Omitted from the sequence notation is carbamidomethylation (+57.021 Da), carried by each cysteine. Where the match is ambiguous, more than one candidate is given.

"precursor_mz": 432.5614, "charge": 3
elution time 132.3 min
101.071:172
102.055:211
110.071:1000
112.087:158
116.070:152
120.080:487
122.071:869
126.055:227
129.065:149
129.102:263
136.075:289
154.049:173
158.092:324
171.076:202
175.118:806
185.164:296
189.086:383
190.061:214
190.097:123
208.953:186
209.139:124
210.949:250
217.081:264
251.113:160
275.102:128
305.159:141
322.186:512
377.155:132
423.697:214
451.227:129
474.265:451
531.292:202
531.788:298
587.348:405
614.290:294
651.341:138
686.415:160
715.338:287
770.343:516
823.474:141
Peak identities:
- imm. Q, 101.071
- imm. E, 102.055
- imm. H, 110.071
- imm. R-NH3, 112.087
- y1-NH3, 158.092
- y1, 175.118
- a2, 189.086
- b2, 217.081
- y4, 474.265
- y9-H2O++, 531.292
- y9-NH3++, 531.788
- y5, 587.348
- y6, 686.415
- y7, 823.474
Best candidate: SEQQHVIAIDR
Estimated probability: 99%
Theoretical neutral mass: 1294.6630 Da
Mass error: -0.5 ppm
Bonds covered: 6 of 10
Precursor neutral mass: 1294.662 Da

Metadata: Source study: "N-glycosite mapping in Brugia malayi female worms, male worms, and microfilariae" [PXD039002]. Organism: Brugia malayi. Sample conditions: material: whole worms; time: adult male; treatment: PNGase F deglycosylation in 18O water; extract: total tryptic peptides (no enrichment). The proteins had been digested by trypsin. Mass spectrometer used: Q Exactive.